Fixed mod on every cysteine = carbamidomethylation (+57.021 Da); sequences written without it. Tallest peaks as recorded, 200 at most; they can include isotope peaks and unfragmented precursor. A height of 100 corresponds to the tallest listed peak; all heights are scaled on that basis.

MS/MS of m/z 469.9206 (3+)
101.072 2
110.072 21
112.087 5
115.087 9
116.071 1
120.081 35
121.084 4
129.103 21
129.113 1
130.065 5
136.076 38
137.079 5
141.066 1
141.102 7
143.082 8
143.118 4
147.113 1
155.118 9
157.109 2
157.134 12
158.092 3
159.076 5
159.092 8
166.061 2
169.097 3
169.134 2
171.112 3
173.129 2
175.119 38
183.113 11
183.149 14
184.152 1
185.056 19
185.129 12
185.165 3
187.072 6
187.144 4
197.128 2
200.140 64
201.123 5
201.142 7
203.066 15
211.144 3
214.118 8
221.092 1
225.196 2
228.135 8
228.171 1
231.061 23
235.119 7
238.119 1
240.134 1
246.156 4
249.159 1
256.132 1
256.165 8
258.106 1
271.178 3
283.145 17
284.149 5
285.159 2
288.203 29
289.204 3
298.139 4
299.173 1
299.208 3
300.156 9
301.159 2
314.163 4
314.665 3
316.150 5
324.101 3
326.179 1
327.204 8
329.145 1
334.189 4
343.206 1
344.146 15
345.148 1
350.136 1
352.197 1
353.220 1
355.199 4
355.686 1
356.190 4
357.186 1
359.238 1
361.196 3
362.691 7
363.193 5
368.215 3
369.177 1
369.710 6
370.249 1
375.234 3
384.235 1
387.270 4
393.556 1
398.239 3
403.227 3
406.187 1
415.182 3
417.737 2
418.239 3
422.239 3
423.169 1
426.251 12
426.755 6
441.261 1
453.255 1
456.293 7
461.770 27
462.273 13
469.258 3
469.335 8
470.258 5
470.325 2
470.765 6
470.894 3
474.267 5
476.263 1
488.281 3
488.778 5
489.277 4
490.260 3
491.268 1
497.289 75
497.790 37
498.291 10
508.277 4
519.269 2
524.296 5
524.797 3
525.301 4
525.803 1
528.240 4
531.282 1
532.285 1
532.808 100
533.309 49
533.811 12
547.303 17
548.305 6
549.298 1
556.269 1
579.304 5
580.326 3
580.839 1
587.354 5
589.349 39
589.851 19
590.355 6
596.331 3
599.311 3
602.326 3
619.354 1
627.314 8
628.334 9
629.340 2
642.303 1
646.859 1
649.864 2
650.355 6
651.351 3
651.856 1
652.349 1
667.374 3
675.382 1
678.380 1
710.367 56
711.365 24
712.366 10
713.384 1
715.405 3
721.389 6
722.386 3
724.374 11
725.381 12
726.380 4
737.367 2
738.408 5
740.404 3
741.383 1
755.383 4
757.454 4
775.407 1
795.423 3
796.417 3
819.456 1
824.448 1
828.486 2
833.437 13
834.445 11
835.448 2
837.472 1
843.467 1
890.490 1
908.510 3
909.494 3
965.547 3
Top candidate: DDLAAALAAAGHRR - almost certain, 99%
Mods: none; Theoretical neutral mass: 1406.7379 Da; Error: +1.5 ppm; Share of listed intensity explained: 43%; Backbone bonds with an ion: 9 of 13; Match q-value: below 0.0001; Protein match: S-adenosyl-L-methionine-dependent methyltransferase (FRAAL3616, Q0RJQ3); Protein positions: 159-172; Organism: Frankia alni; Residues the ladder does not order: A9-R13
What each peak is: 175.119 y1, 667.374 y6, 334.189 y6^2+, 738.408 y7, 369.710 y7^2+, 426.251 y8^2+, 461.770 y9^2+, 497.289 y10^2+, 532.808 y11^2+, 589.349 y12^2+, 646.859 y13^2+, 231.061 b2, 344.146 b3, 415.182 b4, 741.383 b8, 157.109 y1-H2O, 158.092 y1-NH3, 508.277 y4-NH3, 721.389 y7-NH3, 361.196 y7-NH3^2+, 417.737 y8-NH3^2+, 453.255 y9-NH3^2+, 488.778 y10-NH3^2+, 524.296 y11-NH3^2+, 580.839 y12-NH3^2+, 203.066 a2, 316.150 a3, 713.384 a8, 214.118 int(AAA), 256.165 int(LAA), 300.156 int(DLA), 327.204 int(LAAA), 110.072 imm H, 112.087 imm R-NH3, 129.113 imm R, 301.159 int(DLA) iso1, 345.148 b3 iso1, 426.755 y8^2+ iso1, 462.273 y9^2+ iso1, 489.277 y10-NH3^2+ iso1, 497.790 y10^2+ iso1, 498.291 y10^2+ iso2, 524.797 y11-NH3^2+ iso1, 533.309 y11^2+ iso1, 533.811 y11^2+ iso2, 589.851 y12^2+ iso1, 590.355 y12^2+ iso2, 722.386 y7-NH3 iso1

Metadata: Origin (species): Frankia alni ACN14a. Proteomic profiling of the nitrogen-fixing actinobacterium Frankia alni ACN14a to define proteins involved in its molecular dialogue with its actinorhizal plant host. Sample details: strain: ACN14a. Digested with trypsin. Instrument used: Q Exactive.